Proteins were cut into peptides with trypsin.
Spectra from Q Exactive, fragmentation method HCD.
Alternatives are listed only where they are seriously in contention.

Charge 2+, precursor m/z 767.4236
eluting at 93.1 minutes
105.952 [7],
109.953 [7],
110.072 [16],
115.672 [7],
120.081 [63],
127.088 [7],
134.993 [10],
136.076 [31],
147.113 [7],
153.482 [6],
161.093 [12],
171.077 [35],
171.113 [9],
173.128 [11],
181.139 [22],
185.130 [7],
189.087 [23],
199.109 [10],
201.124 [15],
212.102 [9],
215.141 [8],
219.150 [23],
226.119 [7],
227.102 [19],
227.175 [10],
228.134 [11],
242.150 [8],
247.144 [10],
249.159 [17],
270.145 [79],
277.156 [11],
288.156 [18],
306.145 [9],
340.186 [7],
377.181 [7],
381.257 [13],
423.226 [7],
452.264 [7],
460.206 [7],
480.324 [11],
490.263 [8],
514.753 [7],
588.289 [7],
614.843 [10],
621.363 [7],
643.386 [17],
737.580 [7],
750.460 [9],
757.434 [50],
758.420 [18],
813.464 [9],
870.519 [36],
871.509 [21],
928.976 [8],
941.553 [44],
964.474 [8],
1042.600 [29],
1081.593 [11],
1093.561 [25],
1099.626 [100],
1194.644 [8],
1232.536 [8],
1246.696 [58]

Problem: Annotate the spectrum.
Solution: 1099.626 is y10, 270.145 is b3-H2O, 120.081 is immonium F, 1246.696 is y11, 757.434 is y6, 941.553 is y8, 870.519 is y7, 171.077 is b2-H2O, 136.076 is immonium Y, 1042.600 is y9, 219.150 is internal VF-CO, 189.087 is b2, 181.139 is y1, 758.420 is prec-H2O++, 288.156 is b3, 643.386 is y5, 201.124 is internal TV, 381.257 is y3, 161.093 is a2, 480.324 is y4, 228.134 is internal LN, 173.128 is internal TV-CO, 247.144 is internal VF, 614.843 is y11-H2O++, 306.145 is internal FGT, 377.181 is internal NYV, 185.130 is internal AL

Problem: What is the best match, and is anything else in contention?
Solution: STVFGTALNYVSLR(+6.02) (secure, 99%)